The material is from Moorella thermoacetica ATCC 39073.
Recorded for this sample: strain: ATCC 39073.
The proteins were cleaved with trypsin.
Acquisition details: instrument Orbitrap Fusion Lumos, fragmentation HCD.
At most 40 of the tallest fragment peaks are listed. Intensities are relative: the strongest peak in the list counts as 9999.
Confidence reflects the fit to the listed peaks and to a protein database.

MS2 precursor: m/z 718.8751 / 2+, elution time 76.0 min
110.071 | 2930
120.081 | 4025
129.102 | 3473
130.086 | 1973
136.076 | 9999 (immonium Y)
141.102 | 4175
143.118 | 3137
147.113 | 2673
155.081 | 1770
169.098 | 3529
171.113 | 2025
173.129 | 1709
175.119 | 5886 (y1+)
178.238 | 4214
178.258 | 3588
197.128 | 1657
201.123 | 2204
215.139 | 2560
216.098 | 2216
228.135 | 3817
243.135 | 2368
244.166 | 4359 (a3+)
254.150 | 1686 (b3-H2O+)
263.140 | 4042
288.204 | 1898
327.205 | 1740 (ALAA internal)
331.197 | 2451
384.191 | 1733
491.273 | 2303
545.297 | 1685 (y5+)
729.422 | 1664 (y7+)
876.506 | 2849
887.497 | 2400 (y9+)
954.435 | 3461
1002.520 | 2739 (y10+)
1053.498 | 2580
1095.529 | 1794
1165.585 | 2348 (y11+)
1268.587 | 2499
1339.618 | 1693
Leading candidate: ASLYDSALAAGIER (good)
Modified residues: none
Molecular formula: C62H101N17O22
Calculated monoisotopic mass: 1435.7307 Da
Precursor mass error: +3.4 ppm
Explained intensity: 30%
Bonds covered: 6 of 13
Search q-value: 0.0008
Neutral mass: 1435.736 Da
Specificity: one end was not made by the enzyme